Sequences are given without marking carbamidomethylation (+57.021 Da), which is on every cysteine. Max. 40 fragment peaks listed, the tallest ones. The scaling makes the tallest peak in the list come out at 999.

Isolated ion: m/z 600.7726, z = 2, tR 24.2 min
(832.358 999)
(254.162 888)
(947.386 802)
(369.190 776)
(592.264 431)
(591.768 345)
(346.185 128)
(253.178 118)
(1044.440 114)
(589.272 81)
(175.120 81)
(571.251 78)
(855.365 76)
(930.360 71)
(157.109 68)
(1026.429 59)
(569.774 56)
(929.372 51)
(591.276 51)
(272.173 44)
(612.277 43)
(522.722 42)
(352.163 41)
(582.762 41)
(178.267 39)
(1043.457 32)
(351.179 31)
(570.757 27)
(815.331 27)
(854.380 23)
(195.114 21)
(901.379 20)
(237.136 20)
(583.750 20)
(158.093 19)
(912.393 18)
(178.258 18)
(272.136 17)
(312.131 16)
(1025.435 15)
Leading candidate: RPN[+0.9840]GGEGGEGNR (confidence 99%)
Chemical formula: C45H73N19O20
Calculated mass: 1199.5279 Da
Explained intensity: 89%
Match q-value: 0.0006
Protein match: ATP-dependent DNA helicase protein (mgpS, Q2K320)
Location: 942-953
Residues the ladder does not order: G4-E6, G7-E9
Annotated peaks:
832.358  y9
254.162  b2
947.386  y10
369.190  b3
592.264  precursor-17^2+
591.768  precursor-18^2+
346.185  y3
1044.440  y11
589.272  y6
175.120  y1
855.365  b9
930.360  y10-17
157.109  y1-18
1026.429  b11
929.372  y10-18
612.277  b6
522.722  y11^2+
352.163  b3-17
351.179  b3-18
815.331  y9-17
237.136  b2-17
158.093  y1-17
912.393  b10
272.136  y2-17

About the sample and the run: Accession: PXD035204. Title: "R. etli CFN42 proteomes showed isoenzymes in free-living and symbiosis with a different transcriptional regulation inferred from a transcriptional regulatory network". Organism(s): Rhizobium etli CFN 42. The sample: strain: CFN42; material: bacteroids from root nodules; setting: symbiosis with Phaseolus vulgaris; time: 18 days post-inoculation. The protease here was trypsin. Run on LTQ, fragmented with HCD.